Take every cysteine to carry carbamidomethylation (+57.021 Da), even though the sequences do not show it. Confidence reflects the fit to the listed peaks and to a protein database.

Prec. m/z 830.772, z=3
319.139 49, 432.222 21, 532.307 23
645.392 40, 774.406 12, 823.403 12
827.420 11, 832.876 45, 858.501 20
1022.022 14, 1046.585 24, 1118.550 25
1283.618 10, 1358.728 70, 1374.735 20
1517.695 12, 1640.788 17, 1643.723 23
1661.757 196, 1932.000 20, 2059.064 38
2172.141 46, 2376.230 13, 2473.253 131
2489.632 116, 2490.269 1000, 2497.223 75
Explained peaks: no assignments
ID: unknown
Observed mass: 2489.294 Da

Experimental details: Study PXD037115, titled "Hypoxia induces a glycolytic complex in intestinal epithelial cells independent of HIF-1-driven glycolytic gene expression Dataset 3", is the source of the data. Source species: Homo sapiens. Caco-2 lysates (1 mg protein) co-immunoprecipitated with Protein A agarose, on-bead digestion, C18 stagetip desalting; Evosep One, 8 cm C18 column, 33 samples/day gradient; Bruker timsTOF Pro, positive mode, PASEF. Recorded for this sample: strain: Caco-2; material: cells. The sample was digested using trypsin. The software merged each recognised isotope cluster into one peak at charge 1.